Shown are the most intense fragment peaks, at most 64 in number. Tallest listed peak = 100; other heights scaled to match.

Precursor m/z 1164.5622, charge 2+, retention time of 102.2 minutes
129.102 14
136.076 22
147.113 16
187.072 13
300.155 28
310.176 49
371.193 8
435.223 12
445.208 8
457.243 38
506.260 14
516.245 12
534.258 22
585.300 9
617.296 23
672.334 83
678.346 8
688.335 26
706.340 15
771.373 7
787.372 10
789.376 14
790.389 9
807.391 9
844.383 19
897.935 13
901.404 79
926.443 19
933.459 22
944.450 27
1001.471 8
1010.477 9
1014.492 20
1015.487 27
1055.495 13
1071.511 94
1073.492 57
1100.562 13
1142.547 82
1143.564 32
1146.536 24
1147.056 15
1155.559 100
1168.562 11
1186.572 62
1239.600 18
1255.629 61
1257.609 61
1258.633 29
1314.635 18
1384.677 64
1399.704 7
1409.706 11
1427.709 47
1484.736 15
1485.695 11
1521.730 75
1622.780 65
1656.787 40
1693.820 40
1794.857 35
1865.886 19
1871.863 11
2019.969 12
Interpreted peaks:
y1 147.113
y2 310.176
y3 457.243
y4 585.300
y5 672.334
y6 787.372
y7 844.383
y8 901.404
y9 1014.492
y10 1071.511
y11 1142.547
y12 1255.629
y13 1384.677
y14 1521.730
y15 1622.780
y16 1693.820
y17 1794.857
y17²⁺ 897.935
y18 1865.886
y18²⁺ 933.459
b2 187.072
b3 300.155
b5 534.258
b7 706.340
b8 807.391
b9 944.450
b10 1073.492
b11 1186.572
b12 1257.609
b13 1314.635
b14 1427.709
b15 1484.736
b16²⁺ 771.373
b17 1656.787
b19 1871.863
y1-H2O 129.102
b4-H2O 445.208
b5-H2O 516.245
b6-H2O 617.296
b7-H2O 688.335
b8-H2O 789.376
b9-H2O 926.443
b11-H2O 1168.562
b12-H2O 1239.600
b14-H2O 1409.706
b20-NH3²⁺ 1001.471
a5 506.260
a7 678.346
p-H2O²⁺ 1155.559
int(ELAG) 371.193
immonium Y 136.076
Match: EGIYATATHELAGLGGDSQFYK, tentative, 50%; or EGIYATATHEIAGLGGDSQFYK, tentative, 50%
The I/L forms fit the peaks equally well.

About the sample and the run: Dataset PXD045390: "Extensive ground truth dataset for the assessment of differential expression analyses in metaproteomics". Proteins were subjected to digestion with trypsin. Measured on Orbitrap Exploris 480 (HCD).